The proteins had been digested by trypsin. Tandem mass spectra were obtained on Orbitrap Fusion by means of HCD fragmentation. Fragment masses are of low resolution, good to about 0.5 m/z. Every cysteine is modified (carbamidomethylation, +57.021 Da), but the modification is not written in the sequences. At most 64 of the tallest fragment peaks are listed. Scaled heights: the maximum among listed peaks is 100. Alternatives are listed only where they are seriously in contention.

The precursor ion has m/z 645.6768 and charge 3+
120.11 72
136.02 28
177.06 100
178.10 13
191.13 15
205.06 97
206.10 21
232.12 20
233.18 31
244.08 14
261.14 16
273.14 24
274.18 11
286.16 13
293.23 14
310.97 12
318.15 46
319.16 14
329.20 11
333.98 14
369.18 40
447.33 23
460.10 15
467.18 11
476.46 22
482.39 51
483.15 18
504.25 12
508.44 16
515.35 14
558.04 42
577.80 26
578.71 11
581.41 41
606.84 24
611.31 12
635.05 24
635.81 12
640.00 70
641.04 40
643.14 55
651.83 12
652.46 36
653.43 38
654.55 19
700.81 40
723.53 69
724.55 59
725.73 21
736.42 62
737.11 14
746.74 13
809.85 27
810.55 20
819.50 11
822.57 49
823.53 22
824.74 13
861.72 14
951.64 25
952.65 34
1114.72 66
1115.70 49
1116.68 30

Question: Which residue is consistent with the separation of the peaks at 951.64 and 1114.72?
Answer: The spacing of 163.08 matches tyrosine (Y), whose residue mass is 163.06.

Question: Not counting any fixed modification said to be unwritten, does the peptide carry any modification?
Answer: Modifications to report: none.

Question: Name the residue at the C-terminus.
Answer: R, arginine.

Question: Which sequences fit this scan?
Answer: GFLFADGIYEVAAVLHGR
Confidence in the match: almost certain
Alternative assignments: none in contention

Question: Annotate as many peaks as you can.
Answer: a2 (177.06); b2 (205.06); immonium F (120.11); parent-H2O 3+ (640.00); y7 (723.53); y10 (1114.72); y12 2+ (643.14); y4 (482.39); y8 (822.57); y10 isotope (1115.70); b3 or y9 3+ (318.15); y10 2+ (558.04); y5 (581.41); y13 2+ (700.81); y3 (369.18); y6 (652.46); immonium Y (136.02); y15 2+ (809.85); y16 3+ (577.80); y9 (951.64); b11 2+ (606.84); b4-H2O (447.33); y8 isotope (823.53); y9 2+ (476.46); y2 (232.12)

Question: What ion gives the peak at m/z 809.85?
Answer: At m/z 809.85 the ion is y15 2+, which denotes the last 15 residues (FADGIYEVAAVLHGR), charge 2+.

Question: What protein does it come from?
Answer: Probable branched-chain-amino-acid aminotransferase (BK022_22125, A0A1S1P1T1), residues 25 to 42; number of other genes with the same peptide: 1.